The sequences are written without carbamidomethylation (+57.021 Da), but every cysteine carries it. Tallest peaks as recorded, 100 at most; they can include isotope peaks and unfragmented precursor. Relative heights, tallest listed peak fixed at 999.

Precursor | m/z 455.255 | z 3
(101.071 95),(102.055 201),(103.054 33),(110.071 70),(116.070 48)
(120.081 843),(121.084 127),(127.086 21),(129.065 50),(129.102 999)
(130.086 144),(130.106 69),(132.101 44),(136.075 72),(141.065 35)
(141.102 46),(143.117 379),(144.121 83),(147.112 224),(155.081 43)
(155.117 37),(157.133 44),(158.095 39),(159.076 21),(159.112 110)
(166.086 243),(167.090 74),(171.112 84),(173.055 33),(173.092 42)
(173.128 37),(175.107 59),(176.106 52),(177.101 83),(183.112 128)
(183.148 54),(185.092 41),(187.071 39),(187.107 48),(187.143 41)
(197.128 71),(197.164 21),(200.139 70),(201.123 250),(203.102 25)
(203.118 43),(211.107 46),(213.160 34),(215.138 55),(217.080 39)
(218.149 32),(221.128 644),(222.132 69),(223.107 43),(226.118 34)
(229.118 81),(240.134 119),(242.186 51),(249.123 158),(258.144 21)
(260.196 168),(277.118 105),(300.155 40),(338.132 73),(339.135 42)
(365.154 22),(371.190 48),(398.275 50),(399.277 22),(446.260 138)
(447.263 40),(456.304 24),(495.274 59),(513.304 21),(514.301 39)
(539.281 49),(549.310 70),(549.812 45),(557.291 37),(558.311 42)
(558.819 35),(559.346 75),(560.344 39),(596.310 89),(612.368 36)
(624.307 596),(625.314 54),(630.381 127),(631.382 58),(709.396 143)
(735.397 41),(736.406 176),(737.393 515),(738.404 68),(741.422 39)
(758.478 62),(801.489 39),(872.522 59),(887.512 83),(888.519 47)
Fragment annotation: 147.112 -> y1 +K, 260.196 -> y2 +I, 446.260 -> y4 +GE, 559.346 -> y5 +I, 630.381 -> y6 +A, 758.478 -> y7 +K, 887.512 -> y8 +E, 249.123 -> b2 +TF, 129.102 -> y1-H2O, 130.086 -> y1-NH3, 242.186 -> y2-H2O, 612.368 -> y6-H2O, 549.310 -> y10-H2O++, 221.128 -> a2, 300.155 -> internal IGE, 371.190 -> internal AIGE, 102.055 -> imm(E), 120.081 -> imm(F), 121.084 -> imm(F) M+1, 130.106 -> y1-H2O M+1, 222.132 -> a2 M+1, 447.263 -> y4 M+1, 549.812 -> y10-H2O++ M+1, 631.382 -> y6 M+1, 888.519 -> y8 M+1
Best match: TFEVEKAIGEIK
ID confidence: 99%
PTMs: none | Elemental formula: C62H102N14O20 | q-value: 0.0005 | Protein match: Large ribosomal subunit protein uL1 (rplA, Q06797) | Protein positions: 146-157 | Species: Bacillus subtilis | Neutral mass: 1362.743 Da | Peptide ends: one end was not made by the enzyme | Residues the ladder does not order: T1-F2, E3-V4, G9-E10

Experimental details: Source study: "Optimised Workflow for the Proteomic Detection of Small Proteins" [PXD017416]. Sample from Bacillus subtilis subsp. subtilis str. 168. Experimental condition: strain: 168 trp+; material: cells (intracellular proteins); extract: Lys-C digest; method: Q Exactive, HCD. Ions fragmented via HCD.